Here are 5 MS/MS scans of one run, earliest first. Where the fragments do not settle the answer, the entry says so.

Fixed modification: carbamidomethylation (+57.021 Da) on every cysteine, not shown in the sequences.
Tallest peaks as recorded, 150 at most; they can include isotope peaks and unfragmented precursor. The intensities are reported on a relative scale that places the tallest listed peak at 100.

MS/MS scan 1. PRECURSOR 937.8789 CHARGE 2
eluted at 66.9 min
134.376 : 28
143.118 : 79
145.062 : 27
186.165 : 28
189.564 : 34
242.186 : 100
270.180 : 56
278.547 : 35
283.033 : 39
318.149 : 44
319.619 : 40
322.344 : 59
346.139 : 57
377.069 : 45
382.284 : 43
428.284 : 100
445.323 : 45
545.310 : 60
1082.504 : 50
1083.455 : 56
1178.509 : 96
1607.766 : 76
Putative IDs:
1. DTFGEM[Oxidation]SDGDMQEQLR [0.60]
Annotated peaks: y4 = 545.310, y10 = 1178.509, b3-H2O = 346.139

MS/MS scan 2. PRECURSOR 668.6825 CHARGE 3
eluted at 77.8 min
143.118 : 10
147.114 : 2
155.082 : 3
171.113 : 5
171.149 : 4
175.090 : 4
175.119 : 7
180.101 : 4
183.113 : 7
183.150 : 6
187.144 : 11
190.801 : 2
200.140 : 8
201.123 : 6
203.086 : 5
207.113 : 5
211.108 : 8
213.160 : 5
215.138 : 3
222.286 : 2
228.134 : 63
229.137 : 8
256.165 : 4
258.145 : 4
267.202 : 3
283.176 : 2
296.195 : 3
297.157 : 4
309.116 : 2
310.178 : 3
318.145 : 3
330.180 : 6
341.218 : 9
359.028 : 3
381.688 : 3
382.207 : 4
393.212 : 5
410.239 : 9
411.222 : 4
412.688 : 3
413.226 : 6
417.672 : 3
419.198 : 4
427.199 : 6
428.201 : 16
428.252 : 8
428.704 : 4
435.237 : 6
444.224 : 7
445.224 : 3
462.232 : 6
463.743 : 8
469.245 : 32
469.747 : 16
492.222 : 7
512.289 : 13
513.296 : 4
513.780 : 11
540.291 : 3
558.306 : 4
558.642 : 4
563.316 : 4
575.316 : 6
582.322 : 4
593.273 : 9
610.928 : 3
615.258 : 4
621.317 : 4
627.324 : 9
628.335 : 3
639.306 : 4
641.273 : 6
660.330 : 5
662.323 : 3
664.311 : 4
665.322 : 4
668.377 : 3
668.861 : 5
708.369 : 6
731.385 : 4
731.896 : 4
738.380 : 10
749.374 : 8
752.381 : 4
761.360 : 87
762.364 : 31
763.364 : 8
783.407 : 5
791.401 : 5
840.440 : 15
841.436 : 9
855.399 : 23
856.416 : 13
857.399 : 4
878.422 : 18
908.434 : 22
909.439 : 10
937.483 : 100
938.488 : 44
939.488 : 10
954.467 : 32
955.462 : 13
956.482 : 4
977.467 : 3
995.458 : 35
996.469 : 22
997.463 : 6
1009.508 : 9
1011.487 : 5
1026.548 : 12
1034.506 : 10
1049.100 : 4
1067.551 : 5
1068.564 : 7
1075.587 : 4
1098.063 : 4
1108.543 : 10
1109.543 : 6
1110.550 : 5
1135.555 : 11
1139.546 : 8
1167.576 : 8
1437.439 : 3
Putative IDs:
1. TIDAHGLM[Oxidation]VLPGGVDVHTR [0.99]
Order taken from the database: T1-I2, D3-L7, G13-V14, H17-T18
Annotated peaks: y1 = 175.119, y3 = 413.226, y3 2+ = 207.113, y4 = 512.289, y5 = 627.324, y7 = 783.407, y8 = 840.440, y9 = 937.483, y9 2+ = 469.245, y11 2+ = 575.316, b2 = 215.138, b7 = 708.369, b8 = 855.399, b8 2+ = 428.201, b9 = 954.467, b10 = 1067.551, b8-CH4SO = 791.401, b8-H2O 2+ = 419.198, a2 = 187.144, internal GLM[Oxidation] = 318.145, b8 2+ iso1 = 428.704, y9 2+ iso1 = 469.747, y4 iso1 = 513.296, y8 iso1 = 841.436, y9 iso1 = 938.488, y9 iso2 = 939.488, b9 iso1 = 955.462
Probably mixed in: LNISFPATGCQK (2+, m/z 668.34): y1 = 147.114, b2 = 228.134, b3 = 341.218, b4 = 428.252, y4 = 492.222, y5 = 593.273, y7 = 761.360, y9 = 995.458, y10 = 1108.543

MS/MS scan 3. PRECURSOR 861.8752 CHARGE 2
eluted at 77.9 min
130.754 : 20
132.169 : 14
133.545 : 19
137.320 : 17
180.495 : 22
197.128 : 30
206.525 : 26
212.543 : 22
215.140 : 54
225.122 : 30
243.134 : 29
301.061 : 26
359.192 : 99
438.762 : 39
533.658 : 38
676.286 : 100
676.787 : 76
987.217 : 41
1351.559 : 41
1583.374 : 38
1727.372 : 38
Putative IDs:
1. ELEPEM[Oxidation]EFDVEPDK [0.60]
Annotated peaks: y3 = 359.192, y11 = 1351.559, y11 2+ = 676.286, b2 = 243.134, b2-H2O = 225.122, a2 = 215.140, y11 2+ iso1 = 676.787

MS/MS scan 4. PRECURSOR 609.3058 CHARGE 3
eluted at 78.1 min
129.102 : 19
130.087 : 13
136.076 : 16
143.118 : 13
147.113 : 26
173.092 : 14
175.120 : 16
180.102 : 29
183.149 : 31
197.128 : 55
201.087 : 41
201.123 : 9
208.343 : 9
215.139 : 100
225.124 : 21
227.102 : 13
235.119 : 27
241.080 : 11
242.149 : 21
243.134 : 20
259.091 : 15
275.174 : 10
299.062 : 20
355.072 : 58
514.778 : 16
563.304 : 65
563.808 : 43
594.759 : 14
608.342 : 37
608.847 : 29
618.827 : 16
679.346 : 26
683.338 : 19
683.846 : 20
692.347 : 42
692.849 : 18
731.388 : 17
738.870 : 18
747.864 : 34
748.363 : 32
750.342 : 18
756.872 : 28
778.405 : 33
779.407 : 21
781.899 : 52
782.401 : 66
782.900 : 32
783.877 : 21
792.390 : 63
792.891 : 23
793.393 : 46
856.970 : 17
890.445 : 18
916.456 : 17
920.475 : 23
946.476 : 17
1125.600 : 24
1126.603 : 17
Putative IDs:
1. ELAEEEPHLVEQFQK [0.99]
Order taken from the database: E1-L2, H8-L9, E11-F13
Annotated peaks: y1 = 147.113, y2 = 275.174, y5 = 679.346, y6 = 778.405, y8 2+ = 514.778, y9 = 1125.600, y9 2+ = 563.304, y11 2+ = 692.347, y12 2+ = 756.872, y13 2+ = 792.390, b2 = 243.134, y1-H2O = 129.102, y1-NH3 = 130.087, y10-H2O 2+ = 618.827, y11-H2O 2+ = 683.338, y11-NH3 2+ = 683.846, y12-H2O 2+ = 747.864, y13-NH3 2+ = 783.877, b2-H2O = 225.124, a2 = 215.139, internal AE-CO = 173.092, internal AE = 201.087, internal EP = 227.102, internal PH = 235.119, internal EE-H2O = 241.080, internal EE = 259.091, y9 2+ iso1 = 563.808, y11 2+ iso1 = 692.849, y12-H2O 2+ iso1 = 748.363, y6 iso1 = 779.407, y13 2+ iso1 = 792.891, y9 iso1 = 1126.603

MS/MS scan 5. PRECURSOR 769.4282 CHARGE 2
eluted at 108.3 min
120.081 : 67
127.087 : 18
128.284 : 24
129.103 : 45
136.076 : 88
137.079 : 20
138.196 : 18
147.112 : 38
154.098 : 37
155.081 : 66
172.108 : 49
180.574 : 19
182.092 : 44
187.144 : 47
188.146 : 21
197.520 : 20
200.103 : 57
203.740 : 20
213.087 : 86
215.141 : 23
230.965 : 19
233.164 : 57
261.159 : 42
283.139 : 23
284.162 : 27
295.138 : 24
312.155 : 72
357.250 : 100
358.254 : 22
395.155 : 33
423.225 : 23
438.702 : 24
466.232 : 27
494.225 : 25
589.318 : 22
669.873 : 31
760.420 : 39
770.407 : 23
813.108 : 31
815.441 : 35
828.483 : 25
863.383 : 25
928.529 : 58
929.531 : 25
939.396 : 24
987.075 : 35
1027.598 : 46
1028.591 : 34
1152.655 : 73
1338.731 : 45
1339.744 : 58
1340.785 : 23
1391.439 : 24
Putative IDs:
1. QAPDVVLDTLEPLK [0.90]
Order taken from the database: Q1-A2, P3-V5, D8-E11, P12-L13
Annotated peaks: y1 = 147.112, y3 = 357.250, y7 = 815.441, y8 = 928.529, y9 = 1027.598, y12 = 1338.731, y12 2+ = 669.873, b2 = 200.103, y1-H2O = 129.103, b2-H2O = 182.092, b4-NH3 = 395.155, b5-NH3 = 494.225, a2 = 172.108, p-H2O 2+ = 760.420, internal PDV = 312.155, y3 iso1 = 358.254, y8 iso1 = 929.531, y12 iso1 = 1339.744

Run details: Material from Mus musculus was analysed. Recorded for this sample: material: retina; genotype: Pde6b rd10 homozygous; health: retinitis pigmentosa model; time: postnatal day 38; setting: dark rearing to postnatal day 28, then cyclic light rearing for 9 days; sex: male. The proteins had been digested by trypsin. Spectra were recorded on Q Exactive using HCD fragmentation.